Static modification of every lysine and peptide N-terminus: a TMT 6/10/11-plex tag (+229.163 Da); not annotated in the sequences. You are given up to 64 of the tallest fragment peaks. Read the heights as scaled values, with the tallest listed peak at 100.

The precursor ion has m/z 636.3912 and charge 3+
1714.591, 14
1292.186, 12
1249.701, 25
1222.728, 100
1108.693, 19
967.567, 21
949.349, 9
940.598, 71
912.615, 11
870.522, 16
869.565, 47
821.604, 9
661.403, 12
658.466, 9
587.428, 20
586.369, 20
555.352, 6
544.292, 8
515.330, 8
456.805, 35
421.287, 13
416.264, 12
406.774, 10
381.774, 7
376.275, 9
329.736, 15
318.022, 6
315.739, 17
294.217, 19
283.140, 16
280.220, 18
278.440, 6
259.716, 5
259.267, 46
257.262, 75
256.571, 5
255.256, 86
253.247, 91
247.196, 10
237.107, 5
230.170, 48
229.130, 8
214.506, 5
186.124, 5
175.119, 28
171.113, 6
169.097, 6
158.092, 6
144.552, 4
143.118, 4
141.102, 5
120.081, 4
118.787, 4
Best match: KAPGGAPANVAVGIAR (confident)
Formula: C79[13C]8H149N23[15N]2O22; Explained intensity: 51%; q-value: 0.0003; Protein: fructokinase (KIW84_021361, A0A9D5B9V1); Location: 94-109; Residues the ladder does not order: P3-G4, G13-A15
Fragment assignments: 141.102 = internal AP-CO; 143.118 = internal VA-CO; 158.092 = y1-NH3+; 169.097 = internal AP; 171.113 = internal VA; 175.119 = y1+; 229.130 = y2-NH3+; 230.170 = tag ion; 283.140 = internal PAN; 294.217 = b1++; 329.736 = b2++; 406.774 = b4++; 416.264 = y4+; 515.330 = y5+; 586.369 = y6+; 587.428 = b1+; 658.466 = b2+; 661.403 = b10++; 869.565 = b5+; 870.522 = y9+; 940.598 = b6+; 967.567 = y10+; 1108.693 = b8+; 1222.728 = b9+; 1249.701 = y14+

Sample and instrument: The origin of the sample is Lathyrus oleraceus subsp. oleraceus. Sample conditions: material: seed protein isolate. Enzyme: trypsin. MS used: Q Exactive.